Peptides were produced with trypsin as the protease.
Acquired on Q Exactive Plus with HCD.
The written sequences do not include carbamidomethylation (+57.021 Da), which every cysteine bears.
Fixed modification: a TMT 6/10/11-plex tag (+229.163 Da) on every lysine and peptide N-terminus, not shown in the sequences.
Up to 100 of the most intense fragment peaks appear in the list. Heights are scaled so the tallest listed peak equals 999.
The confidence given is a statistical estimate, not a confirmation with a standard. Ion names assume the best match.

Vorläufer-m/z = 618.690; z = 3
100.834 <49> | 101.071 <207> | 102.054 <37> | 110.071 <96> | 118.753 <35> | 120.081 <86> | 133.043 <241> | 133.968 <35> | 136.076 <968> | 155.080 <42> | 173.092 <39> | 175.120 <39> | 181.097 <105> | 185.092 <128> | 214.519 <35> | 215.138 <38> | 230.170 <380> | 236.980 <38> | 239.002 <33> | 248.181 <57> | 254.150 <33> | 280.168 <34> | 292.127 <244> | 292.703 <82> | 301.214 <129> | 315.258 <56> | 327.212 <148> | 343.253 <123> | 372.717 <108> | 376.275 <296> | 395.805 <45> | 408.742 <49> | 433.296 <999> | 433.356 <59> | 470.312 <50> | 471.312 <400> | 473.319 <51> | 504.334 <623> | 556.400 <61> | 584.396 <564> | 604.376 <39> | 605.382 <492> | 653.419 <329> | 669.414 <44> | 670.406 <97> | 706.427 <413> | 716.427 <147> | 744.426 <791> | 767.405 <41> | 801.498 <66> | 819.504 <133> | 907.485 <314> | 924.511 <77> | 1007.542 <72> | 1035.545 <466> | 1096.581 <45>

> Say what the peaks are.
376.28 [y1], 433.30 [y2], 504.33 [y3], 605.38 [y4], 706.43 [y5], 819.50 [y6], 343.25 [b1], 471.31 [b2], 584.40 [b3], 744.43 [b4], 907.49 [b5], 1035.55 [b6], 801.50 [y6-H2O], 315.26 [a1], 556.40 [a3], 716.43 [a4], 155.08 [internal TA-H2O], 173.09 [internal TA], 215.14 [internal LT], 292.13 [internal YQ], 101.07 [Imm-Q], 133.04 [Imm-C(cam)], 136.08 [Imm-Y], 230.17 [cleaved tag]

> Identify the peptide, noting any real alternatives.
1. LQLCYQLTTAGK, 0.99

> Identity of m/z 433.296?
What appears at m/z 433.296 is y2, namely the last 2 residues (GK), charge 1+.

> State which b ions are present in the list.
b1, b2, b3, b4, b5 and b6.

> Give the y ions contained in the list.
y1, y2, y3, y4, y5 and y6.